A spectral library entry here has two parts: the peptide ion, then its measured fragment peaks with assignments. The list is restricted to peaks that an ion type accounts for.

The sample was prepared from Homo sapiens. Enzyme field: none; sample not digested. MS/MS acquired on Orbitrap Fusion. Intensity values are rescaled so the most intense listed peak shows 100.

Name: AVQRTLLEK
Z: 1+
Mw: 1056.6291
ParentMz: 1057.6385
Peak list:
299.172: 9 "b_3"
389.240: 7 "y_3"
427.279: 5 "a_4"
438.246: 6 "b_4-NH3"
455.272: 27 "b_4"
502.323: 12 "y_4"
528.326: 9 "a_5"
539.294: 28 "b_5-NH3"
556.319: 13 "b_5"
603.373: 14 "y_5"
641.412: 6 "a_6"
652.378: 19 "b_6-NH3"
669.405: 12 "b_6"
742.449: 9 "y_6-NH3"
754.494: 16 "a_7"
759.472: 10 "y_6"
765.463: 9 "b_7-NH3"
782.487: 23 "b_7"
870.504: 7 "y_7-NH3"
883.537: 27 "a_8"
894.505: 7 "b_8-NH3"
911.532: 91 "b_8"
1039.627: 43 "p-H2O"
1040.609: 100 "p-NH3"
END
Assignment confidence: 0.99

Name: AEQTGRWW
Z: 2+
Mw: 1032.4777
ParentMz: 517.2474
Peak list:
102.055: 18 "immonium E"
159.092: 17 "immonium W"
173.092: 50 "a_2"
201.087: 23 "b_2"
205.097: 7 "y_1"
315.179: 10 "int TGR"
391.176: 8 "y_2"
408.201: 36 "y_6-H2O 2+"
443.238: 10 "int QTGR"
547.276: 5 "y_3"
604.300: 58 "y_4"
643.315: 8 "b_6"
705.349: 100 "y_5"
815.399: 19 "y_6-H2O"
816.380: 49 "y_6-NH3"
833.406: 100 "y_6"
944.441: 5 "y_7-H2O"
962.450: 5 "y_7"
END
Assignment confidence: 0.99

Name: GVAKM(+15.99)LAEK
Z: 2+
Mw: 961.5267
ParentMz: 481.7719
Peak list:
102.055: 2 "immonium E"
129.102: 100 "a_2"
130.086: 14 "y_1-NH3"
147.113: 17 "y_1"
157.097: 22 "b_2"
200.140: 11 "a_3"
201.087: 1 "int AE"
233.133: 1 "int M(+15.99)L-CO"
258.145: 9 "y_2-H2O"
261.127: 6 "int M(+15.99)L"
276.155: 2 "y_2"
332.164: 5 "int M(+15.99)LA"
347.192: 7 "y_3"
356.230: 1 "b_4"
439.267: 3 "b_5-CH4SO"
460.281: 7 "y_4"
543.315: 27 "y_5-CH4SO"
589.302: 2 "y_5-H2O"
607.314: 14 "y_5"
616.349: 2 "b_6"
623.388: 5 "b_7-CH4SO"
671.410: 20 "y_6-CH4SO"
687.388: 2 "b_7"
735.407: 9 "y_6"
742.446: 48 "y_7-CH4SO"
806.445: 45 "y_7"
816.434: 2 "b_8"
962.536: 15 "p"
END
Assignment confidence: 0.99

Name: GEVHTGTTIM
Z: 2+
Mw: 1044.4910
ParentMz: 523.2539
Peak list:
102.055: 9 "immonium E"
104.053: 26 "immonium M"
110.071: 29 "immonium H"
150.059: 77 "y_1"
159.076: 13 "a_2"
187.072: 12 "b_2"
187.144: 9 "int TI-CO"
203.103: 6 "int TT"
215.139: 7 "int TI"
229.119: 5 "int EV"
237.135: 8 "int VH"
239.114: 12 "int HT"
263.143: 9 "y_2"
338.182: 5 "int VHT"
395.204: 21 "a_4"
423.199: 41 "b_4"
506.239: 10 "b_5-H2O"
563.261: 10 "b_6-H2O"
581.269: 14 "b_6"
654.323: 6 "a_7"
664.305: 27 "b_7-H2O"
682.315: 20 "b_7"
755.367: 13 "a_8"
765.354: 100 "b_8-H2O"
783.364: 44 "b_8"
868.452: 4 "a_9"
878.438: 17 "b_9-H2O"
896.451: 4 "b_9"
END
Assignment confidence: 0.99

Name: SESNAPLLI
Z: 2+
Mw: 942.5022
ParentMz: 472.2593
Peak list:
102.055: 8 "immonium E"
132.102: 100 "y_1"
189.087: 33 "a_2"
217.082: 32 "b_2"
245.186: 33 "y_2"
273.119: 20 "int SNA"
282.181: 14 "int APL"
304.115: 10 "b_3"
324.229: 17 "int PLL"
400.147: 16 "b_4-H2O"
418.159: 8 "b_4"
489.195: 97 "b_5"
569.220: 14 "b_6-NH3"
586.248: 19 "b_6"
671.338: 14 "a_7"
681.323: 11 "b_7-H2O"
699.330: 20 "b_7"
END
Assignment confidence: 0.98

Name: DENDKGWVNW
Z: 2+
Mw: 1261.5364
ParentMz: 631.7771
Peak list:
102.055: 8 "immonium E"
159.092: 100 "immonium W"
205.098: 41 "y_1"
217.082: 49 "a_2"
245.077: 49 "b_2"
302.114: 64 "y_2-NH3"
319.141: 49 "y_2"
359.121: 7 "b_3"
471.271: 16 "int KGWV"
474.148: 12 "b_4"
623.258: 10 "p-NH3 2+"
641.252: 17 "b_6-H2O"
644.282: 12 "y_5-NH3"
659.267: 26 "b_6"
817.349: 44 "a_7"
845.344: 55 "b_7"
END
Assignment confidence: 0.99